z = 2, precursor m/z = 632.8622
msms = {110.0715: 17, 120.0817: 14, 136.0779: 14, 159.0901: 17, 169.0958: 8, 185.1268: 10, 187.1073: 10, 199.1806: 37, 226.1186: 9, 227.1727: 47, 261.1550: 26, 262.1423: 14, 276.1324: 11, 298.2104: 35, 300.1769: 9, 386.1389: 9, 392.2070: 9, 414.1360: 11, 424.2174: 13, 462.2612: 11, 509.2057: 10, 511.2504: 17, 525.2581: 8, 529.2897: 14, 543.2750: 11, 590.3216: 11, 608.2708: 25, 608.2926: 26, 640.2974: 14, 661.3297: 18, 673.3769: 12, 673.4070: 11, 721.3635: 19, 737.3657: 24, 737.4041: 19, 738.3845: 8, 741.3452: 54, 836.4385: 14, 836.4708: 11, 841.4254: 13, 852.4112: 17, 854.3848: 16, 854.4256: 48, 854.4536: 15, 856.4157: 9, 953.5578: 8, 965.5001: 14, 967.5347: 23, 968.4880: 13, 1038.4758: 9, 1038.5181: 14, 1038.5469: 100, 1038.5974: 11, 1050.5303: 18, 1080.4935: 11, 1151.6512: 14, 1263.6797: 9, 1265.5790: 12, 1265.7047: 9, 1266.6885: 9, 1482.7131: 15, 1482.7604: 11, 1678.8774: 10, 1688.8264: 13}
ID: IIAILTESYGGK (prob. 99%)
PTMs: none
Mass error: +1.9 ppm
Backbone bonds with an ion: 9 of 11
Protein: threonine--tRNA ligase (TARS1, A0A922S4V6)
Protein positions: 625-636
Peak annotations: 136.0779 [Imm-Y], 187.1073 [y2-NH3], 199.1806 [a2], 227.1727 [b2], 261.1550 [y3], 298.2104 [b3], 424.2174 [y4], 511.2504 [y5], 640.2974 [y6], 741.3452 [y7], 854.4256 [y8], 1038.5469 [y10], 1151.6512 [y11]

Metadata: Source organism: Schistosoma haematobium. First in-depth proteomic characterisation of Schistosoma haematobium extracts that interact with the host: adult excretory/secretory products, adult tegument, egg excretory/secretory products and soluble egg antigens. Adult ES, tegument and egg ES were fractionated by OFFGEL electrophoresis into 24 fractions per replicate, while soluble egg antigen samples were digested in solution; numbers of replicates differ between extracts. Experimental condition: strain: Egyptian strain. The digest was prepared with trypsin. Instrument of acquisition: TripleTOF 5600.